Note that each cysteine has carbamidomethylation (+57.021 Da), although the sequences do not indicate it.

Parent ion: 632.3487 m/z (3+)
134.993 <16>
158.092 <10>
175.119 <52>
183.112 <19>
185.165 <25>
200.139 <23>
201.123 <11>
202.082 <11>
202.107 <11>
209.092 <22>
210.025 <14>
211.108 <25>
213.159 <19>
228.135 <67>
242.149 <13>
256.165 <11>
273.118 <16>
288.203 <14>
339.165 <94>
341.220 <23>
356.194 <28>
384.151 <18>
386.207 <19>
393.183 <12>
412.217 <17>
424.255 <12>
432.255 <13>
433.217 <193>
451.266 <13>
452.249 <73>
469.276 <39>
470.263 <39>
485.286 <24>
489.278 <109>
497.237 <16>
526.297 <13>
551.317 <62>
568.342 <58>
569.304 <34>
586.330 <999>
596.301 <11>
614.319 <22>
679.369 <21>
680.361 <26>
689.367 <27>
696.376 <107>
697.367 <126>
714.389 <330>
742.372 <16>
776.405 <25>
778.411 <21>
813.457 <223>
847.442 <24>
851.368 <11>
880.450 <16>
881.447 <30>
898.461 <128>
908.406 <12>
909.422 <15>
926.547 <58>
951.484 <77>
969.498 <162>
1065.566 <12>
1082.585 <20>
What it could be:
1. AKVAD(me)AEAGAAIPELEGIR [very weak]
2. AKVADAE(me)AGAAIPELEGIR [very weak]
Neutral mass: 1894.024 Da
Labelled peaks under the best match: [(175.119, "y1"), (288.203, "y2"), (813.457, "y7"), (926.547, "y8"), (200.139, "b2"), (898.461, "b10"), (969.498, "b11"), (1082.585, "b12"), (158.092, "y1-NH3"), (526.297, "y10-NH3++"), (183.112, "b2-NH3"), (880.450, "b10-H2O"), (881.447, "b10-NH3"), (951.484, "b11-H2O"), (1065.566, "b12-NH3"), (256.165, "int AAI")]

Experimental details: The study's record names Chlamydomonas reinhardtii and Saccharomyces cerevisiae. Sample details: material: cell lysate; medium: full medium with 2% glucose; extract: GFP-Trap co-immunoprecipitation, on-bead tryptic digest. The sample was digested using trypsin. Recorded on Q Exactive HF. Fragments with a clear isotope pattern were recalculated as singly charged ions.